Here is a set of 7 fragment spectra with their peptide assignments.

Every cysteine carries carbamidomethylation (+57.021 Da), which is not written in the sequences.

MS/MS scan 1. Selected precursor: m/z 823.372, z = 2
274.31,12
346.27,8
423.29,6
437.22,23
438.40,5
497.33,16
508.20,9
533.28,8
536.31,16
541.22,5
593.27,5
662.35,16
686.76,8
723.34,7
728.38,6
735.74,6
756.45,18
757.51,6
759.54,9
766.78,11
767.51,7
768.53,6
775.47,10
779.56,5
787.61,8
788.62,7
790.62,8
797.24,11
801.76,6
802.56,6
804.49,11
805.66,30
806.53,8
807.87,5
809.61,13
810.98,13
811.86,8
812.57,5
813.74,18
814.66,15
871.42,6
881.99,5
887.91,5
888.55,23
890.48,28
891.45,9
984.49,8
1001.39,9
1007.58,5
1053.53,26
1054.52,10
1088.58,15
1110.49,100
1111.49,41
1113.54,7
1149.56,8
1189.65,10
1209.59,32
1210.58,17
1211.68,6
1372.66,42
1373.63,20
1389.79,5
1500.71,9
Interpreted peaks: b2 = 274.31, b3 = 437.22, b3 isotope = 438.40, y4 = 533.28, b4 = 536.31, b5 = 593.27, y5 = 662.35, a6 = 728.38, b6 = 756.45, y12++ = 766.78, y6 = 775.47, b7 = 871.42, y7 = 890.48, y7 isotope = 891.45, b8 = 984.49, y8 = 1053.53, y8 isotope = 1054.52, y9 = 1110.49, y9 isotope = 1111.49, b9 = 1113.54, y10 = 1209.59, y10 isotope = 1210.58, y11 = 1372.66, y11 isotope = 1373.63
Candidate peptides:
1. LCYVGYDIEQEEK 99%
Matched intensity: 56%

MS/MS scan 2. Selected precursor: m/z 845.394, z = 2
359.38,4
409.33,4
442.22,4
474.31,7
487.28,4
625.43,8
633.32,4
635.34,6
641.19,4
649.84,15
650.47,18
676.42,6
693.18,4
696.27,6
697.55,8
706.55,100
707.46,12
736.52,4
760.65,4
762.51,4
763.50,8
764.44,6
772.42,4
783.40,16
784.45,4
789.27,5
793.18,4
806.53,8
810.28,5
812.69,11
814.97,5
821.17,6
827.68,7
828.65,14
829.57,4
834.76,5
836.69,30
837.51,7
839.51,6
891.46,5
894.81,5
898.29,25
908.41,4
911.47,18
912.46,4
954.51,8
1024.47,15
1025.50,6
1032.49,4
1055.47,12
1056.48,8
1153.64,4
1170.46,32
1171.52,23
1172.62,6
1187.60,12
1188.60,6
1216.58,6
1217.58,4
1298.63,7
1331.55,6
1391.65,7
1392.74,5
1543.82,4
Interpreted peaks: y3 = 359.38, y4 = 474.31, b5 = 635.34, y11++ = 649.84, y6 = 676.42, y12++ = 706.55, prec-H2O++ = 836.69, y7 = 839.51, y8 = 954.51, y9 = 1055.47, y9 isotope = 1056.48, y10 = 1170.46, y10 isotope = 1171.52, b10 = 1216.58, b10 isotope = 1217.58, y11 = 1298.63, b11 = 1331.55, b13 = 1543.82
Candidate peptides:
1. YDIKDTDYSDDLVK 99%
Matched intensity: 46%

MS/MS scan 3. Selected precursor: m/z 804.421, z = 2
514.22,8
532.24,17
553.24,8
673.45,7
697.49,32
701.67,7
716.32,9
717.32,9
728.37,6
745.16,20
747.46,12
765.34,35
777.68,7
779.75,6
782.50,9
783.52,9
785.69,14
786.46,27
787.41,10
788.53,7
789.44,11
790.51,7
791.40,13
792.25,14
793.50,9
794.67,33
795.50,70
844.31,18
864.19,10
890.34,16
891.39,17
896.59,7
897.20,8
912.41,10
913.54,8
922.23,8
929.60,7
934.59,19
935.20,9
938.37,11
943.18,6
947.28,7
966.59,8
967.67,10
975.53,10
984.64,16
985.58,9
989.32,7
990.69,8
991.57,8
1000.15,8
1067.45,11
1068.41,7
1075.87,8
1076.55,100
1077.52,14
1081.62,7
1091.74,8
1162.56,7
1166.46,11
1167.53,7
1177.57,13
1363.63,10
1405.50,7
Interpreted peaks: b5-H2O = 514.22, b5 = 532.24, b7 = 728.37, y7 = 765.34, prec-H2O++ = 795.50, y10 = 1076.55, y10 isotope = 1077.52, y11 = 1177.57, y13 = 1363.63
Candidate peptides:
1. MIDATPVDVATAIYK 90%
Matched intensity: 32%

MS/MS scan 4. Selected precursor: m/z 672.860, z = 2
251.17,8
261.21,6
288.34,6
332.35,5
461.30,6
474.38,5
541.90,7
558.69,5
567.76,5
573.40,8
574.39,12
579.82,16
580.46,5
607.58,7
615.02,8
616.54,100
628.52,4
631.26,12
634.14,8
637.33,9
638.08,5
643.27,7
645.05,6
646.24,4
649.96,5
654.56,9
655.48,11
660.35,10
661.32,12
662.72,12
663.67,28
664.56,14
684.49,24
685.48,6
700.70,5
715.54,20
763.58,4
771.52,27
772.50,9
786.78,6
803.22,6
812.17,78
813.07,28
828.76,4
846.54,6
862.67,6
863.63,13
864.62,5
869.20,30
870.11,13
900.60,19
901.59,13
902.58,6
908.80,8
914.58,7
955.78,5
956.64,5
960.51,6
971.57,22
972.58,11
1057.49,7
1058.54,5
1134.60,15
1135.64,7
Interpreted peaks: y2 = 288.34, y4 = 474.38, b5 = 574.39, y11++ = 616.54, b6 = 661.32, y6 = 684.49, y6 isotope = 685.48, y7 = 771.52, y7 isotope = 772.50, y8 = 900.60, y8 isotope = 901.59, y9 = 971.57, y9 isotope = 972.58, b10 = 1057.49, b10 isotope = 1058.54, y10 = 1134.60, y10 isotope = 1135.64
Candidate peptides:
1. IPYAESPIGELR 99%
Matched intensity: 38%

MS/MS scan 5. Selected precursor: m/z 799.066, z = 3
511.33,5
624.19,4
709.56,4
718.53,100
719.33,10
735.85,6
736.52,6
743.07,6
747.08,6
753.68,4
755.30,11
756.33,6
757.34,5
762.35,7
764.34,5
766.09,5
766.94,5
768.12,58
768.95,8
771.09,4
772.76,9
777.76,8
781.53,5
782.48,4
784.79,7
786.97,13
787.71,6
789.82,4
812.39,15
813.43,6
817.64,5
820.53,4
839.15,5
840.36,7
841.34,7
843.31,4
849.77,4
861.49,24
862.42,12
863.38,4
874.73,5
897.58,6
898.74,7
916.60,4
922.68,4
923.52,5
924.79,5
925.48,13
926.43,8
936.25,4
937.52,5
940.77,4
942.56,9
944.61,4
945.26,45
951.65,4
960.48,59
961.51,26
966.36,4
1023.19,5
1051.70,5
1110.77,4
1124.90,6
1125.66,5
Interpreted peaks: y14++ = 718.53, y7 = 755.30, y7 isotope = 756.33, b7 = 762.35, y15++ = 768.12, y8 = 812.39, y8 isotope = 813.43, b8 = 861.49, b8 isotope = 862.42, y9 = 925.48, y9 isotope = 926.43, b9-H2O = 942.56, b9 = 960.48, b9 isotope = 961.51
Candidate peptides:
1. GITFEDVVVPAENVLGSEGMGFK 90%
Matched intensity: 53%

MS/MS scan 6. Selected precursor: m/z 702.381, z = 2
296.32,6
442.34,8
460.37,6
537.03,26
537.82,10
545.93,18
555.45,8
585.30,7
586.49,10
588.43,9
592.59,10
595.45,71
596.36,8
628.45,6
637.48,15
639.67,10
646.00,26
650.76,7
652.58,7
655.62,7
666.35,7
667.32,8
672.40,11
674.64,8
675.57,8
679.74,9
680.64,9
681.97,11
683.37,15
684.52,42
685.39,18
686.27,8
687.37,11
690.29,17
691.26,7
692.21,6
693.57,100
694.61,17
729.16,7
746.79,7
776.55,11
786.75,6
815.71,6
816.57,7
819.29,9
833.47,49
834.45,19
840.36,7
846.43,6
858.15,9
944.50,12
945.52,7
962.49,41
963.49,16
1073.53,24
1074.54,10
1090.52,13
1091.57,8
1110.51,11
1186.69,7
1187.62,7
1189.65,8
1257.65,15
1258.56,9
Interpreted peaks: b3-H2O = 296.32, y4 = 460.37, y10++ = 545.93, y11-H2O++ = 586.49, y5 = 588.43, y11++ = 595.45, b6 = 628.45, y12++ = 646.00, b7-H2O = 667.32, b7 = 685.39, b7 isotope = 686.27, prec-H2O++ = 693.57, y7 = 776.55, y8 = 833.47, y8 isotope = 834.45, b9 = 944.50, y9 = 962.49, y9 isotope = 963.49, b10 = 1073.53, b10 isotope = 1074.54, y10 = 1090.52, y10 isotope = 1091.57, b11 = 1186.69, y11 = 1189.65, b12 = 1257.65, b12 isotope = 1258.56
Candidate peptides:
1. LTVQEGGMKELAK 99%
Matched intensity: 57%

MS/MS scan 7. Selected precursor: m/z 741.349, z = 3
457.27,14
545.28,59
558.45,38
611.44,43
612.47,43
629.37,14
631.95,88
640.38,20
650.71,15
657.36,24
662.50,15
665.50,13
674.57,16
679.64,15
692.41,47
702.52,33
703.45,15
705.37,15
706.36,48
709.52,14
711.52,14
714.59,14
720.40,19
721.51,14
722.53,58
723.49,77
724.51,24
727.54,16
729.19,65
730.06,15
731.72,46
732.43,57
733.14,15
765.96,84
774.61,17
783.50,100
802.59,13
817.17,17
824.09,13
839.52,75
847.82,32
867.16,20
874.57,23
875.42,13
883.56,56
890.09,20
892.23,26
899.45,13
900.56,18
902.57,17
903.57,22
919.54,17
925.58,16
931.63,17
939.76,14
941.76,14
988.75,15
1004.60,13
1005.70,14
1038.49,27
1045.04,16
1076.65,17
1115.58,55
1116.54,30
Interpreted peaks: b5 = 457.27, y4 = 545.28, b7 = 657.36, y5 = 692.41, b13++ = 709.52, b14++ = 765.96, y12++ = 783.50, b15++ = 839.52, y13++ = 847.82, y14++ = 883.56, y7 = 919.54, b18++ = 1038.49
Candidate peptides:
1. AANSLAEPQEYENLFPDWK 90%
Matched intensity: 29%

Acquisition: Sample from Magallana gigas. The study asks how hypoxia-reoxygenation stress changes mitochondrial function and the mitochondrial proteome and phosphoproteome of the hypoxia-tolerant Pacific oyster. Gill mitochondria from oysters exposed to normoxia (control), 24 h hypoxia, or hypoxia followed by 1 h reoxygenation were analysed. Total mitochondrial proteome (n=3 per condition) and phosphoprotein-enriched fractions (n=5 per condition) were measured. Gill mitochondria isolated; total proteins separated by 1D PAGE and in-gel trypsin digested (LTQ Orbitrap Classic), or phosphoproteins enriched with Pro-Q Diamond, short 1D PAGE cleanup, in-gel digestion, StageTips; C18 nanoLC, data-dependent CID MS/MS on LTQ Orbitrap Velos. The peptides result from digestion with trypsin. MS2 resolution: low (0.5 m/z tolerance).